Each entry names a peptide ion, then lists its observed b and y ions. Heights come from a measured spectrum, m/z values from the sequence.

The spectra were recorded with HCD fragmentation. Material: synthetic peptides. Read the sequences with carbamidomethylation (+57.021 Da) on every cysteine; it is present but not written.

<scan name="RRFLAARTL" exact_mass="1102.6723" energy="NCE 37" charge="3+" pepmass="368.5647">
<mz>132.102 157.108 230.643 233.150 287.185 313.210 322.703 322.708 358.222 389.251 396.242 460.278 460.288 474.293 531.325 573.362 644.399 644.409 715.436 791.477</mz>
<RelativeIntensity>13 42 8 10 6 4 22 22 26 9 2 51 51 4 100 3 23 23 11 8</RelativeIntensity>
<ion>"y(1)" "b(2)^2+" "b(3)^2+" "y(2)" "b(4)^2+" "b(2)" "b(5)^2+" "y(6)^2+" "b(6)^2+" "y(3)" "y(7)^2+" "b(3)" "y(4)" "y(8)^2+" "y(5)" "b(4)" "b(5)" "y(6)" "b(6)" "y(7)"</ion>
</scan>

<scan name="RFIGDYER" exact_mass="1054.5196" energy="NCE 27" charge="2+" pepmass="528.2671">
<mz>175.119 304.177 417.261 467.225 474.282 582.252 589.309 639.273 752.357 752.373 881.415 899.426</mz>
<RelativeIntensity>51 2 4 98 3 1 100 5 16 16 31 19</RelativeIntensity>
<ion>"y(1)" "b(2)" "b(3)" "y(3)" "b(4)" "y(4)" "b(5)" "y(5)" "y(6)" "b(6)" "b(7)" "y(7)"</ion>
</scan>

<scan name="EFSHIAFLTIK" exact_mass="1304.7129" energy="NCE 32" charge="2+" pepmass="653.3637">
<mz>147.113 260.197 277.118 361.245 364.150 416.703 471.792 474.329 501.209 515.308 523.769 588.842 614.293 621.397 685.330 692.434 805.518 832.399 942.577 945.483 1046.531</mz>
<RelativeIntensity>82 49 12 31 3 2 55 17 45 39 2 16 36 23 32 100 72 35 23 24 17</RelativeIntensity>
<ion>"y(1)" "y(2)" "b(2)" "y(3)" "b(3)" "b(7)^2+" "y(8)^2+" "y(4)" "b(4)" "y(9)^2+" "b(9)^2+" "y(10)^2+" "b(5)" "y(5)" "b(6)" "y(6)" "y(7)" "b(7)" "y(8)" "b(8)" "b(9)"</ion>
</scan>

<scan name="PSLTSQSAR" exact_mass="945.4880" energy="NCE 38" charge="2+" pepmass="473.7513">
<mz>175.119 185.092 298.176 333.188 461.247 548.279 649.326 762.410 849.442</mz>
<RelativeIntensity>25 35 2 5 8 27 56 44 100</RelativeIntensity>
<ion>"y(1)" "b(2)" "b(3)" "y(3)" "y(4)" "y(5)" "y(6)" "y(7)" "y(8)"</ion>
</scan>

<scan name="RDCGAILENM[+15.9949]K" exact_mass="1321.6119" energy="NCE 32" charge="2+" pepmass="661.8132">
<mz>147.113 272.135 294.148 337.158 393.700 408.191 432.166 458.221 489.187 515.243 537.234 560.225 588.760 650.318 673.309 786.393 915.435 1029.478 1051.491 1176.514</mz>
<RelativeIntensity>24 11 29 2 9 28 2 5 5 5 13 22 11 12 89 80 100 64 2 12</RelativeIntensity>
<ion>"y(1)" "b(2)" "y(2)" "b(6)^2+" "b(7)^2+" "y(3)" "b(3)" "b(8)^2+" "b(4)" "b(9)^2+" "y(4)" "b(5)" "b(10)^2+" "y(5)" "b(6)" "b(7)" "b(8)" "b(9)" "y(9)" "b(10)"</ion>
</scan>

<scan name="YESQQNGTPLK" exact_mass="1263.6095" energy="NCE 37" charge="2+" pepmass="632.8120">
<mz>147.113 260.197 293.113 357.250 458.297 515.319 629.362 757.420 972.511</mz>
<RelativeIntensity>54 20 42 100 5 8 26 15 48</RelativeIntensity>
<ion>"y(1)" "y(2)" "b(2)" "y(3)" "y(4)" "y(5)" "y(6)" "y(7)" "y(9)"</ion>
</scan>

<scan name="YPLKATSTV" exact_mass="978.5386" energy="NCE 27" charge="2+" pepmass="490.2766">
<mz>118.086 219.134 261.123 306.166 360.219 374.207 381.213 407.214 408.745 431.737 478.251 502.302 573.340 606.346 674.387 719.430 761.419 816.483 862.467</mz>
<RelativeIntensity>15 12 13 2 1 3 1 1 100 6 1 2 2 11 5 30 9 31 20</RelativeIntensity>
<ion>"y(1)" "y(2)" "b(2)" "y(3)" "y(7)^2+" "b(3)" "b(7)^2+" "y(4)" "y(8)^2+" "b(8)^2+" "y(5)" "b(4)" "b(5)" "y(6)" "b(6)" "y(7)" "b(7)" "y(8)" "b(8)"</ion>
</scan>

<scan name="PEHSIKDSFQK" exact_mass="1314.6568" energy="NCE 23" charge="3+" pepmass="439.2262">
<mz>147.113 226.100 227.103 275.171 282.642 312.653 346.690 364.162 376.701 404.203 422.240 447.719 451.194 476.759 509.272 521.254 545.288 564.278 585.283 609.809 624.299 692.373 752.394 807.400 865.478 952.510 1041.500</mz>
<RelativeIntensity>29 2 28 4 6 2 26 10 28 26 4 5 19 20 27 17 100 17 26 62 45 2 16 1 2 2 1</RelativeIntensity>
<ion>"y(1)" "b(4)^2+" "b(2)" "y(2)" "b(5)^2+" "y(5)^2+" "b(6)^2+" "b(3)" "y(6)^2+" "b(7)^2+" "y(3)" "b(8)^2+" "b(4)" "y(8)^2+" "y(4)" "b(9)^2+" "y(9)^2+" "b(5)" "b(10)^2+" "y(10)^2+" "y(5)" "b(6)" "y(6)" "b(7)" "y(7)" "y(8)" "b(9)"</ion>
</scan>

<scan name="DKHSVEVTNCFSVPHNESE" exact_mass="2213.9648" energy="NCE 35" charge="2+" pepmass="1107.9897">
<mz>235.092 244.129 381.188 468.220 567.289 615.237 696.331 712.290 795.400 811.358 869.404 896.447</mz>
<RelativeIntensity>4 7 6 8 9 20 10 100 9 7 3 3</RelativeIntensity>
<ion>"y(2)" "b(2)" "b(3)" "b(4)" "b(5)" "y(5)" "b(6)" "y(6)" "b(7)" "y(7)" "b(15)^2+" "b(8)"</ion>
</scan>